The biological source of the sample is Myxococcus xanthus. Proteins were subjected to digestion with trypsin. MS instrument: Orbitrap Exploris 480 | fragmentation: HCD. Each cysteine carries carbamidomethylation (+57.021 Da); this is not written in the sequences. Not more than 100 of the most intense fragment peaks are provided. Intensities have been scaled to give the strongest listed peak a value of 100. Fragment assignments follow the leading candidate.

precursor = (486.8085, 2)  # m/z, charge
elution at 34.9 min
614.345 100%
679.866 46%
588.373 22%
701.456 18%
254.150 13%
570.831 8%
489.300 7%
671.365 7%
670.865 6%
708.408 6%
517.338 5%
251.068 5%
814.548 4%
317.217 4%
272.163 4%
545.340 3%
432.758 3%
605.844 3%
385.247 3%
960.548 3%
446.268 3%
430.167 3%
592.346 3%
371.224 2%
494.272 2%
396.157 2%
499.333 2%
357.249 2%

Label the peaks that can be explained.
y(3) +LGK (317.217), y(5) +SL (517.338), y(6) +A (588.373), y(7) +L (701.456), y(8) +L (814.548), b(3) +ASL (272.163), b(4) +L (385.247), y(5)-H2O (499.333), b(3)-H2O (254.150), a(4) (357.249)

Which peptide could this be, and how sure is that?
ASLLASLLGK, probability 99%

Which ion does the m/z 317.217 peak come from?
m/z 317.217 represents y(3), namely the last 3 residues (LGK), charge 1+.

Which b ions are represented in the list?
b3 and b4.

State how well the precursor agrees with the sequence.
The m/z should be 486.8080 in theory, so the error is +0.9 ppm.

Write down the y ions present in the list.
y3, y5, y6, y7 and y8.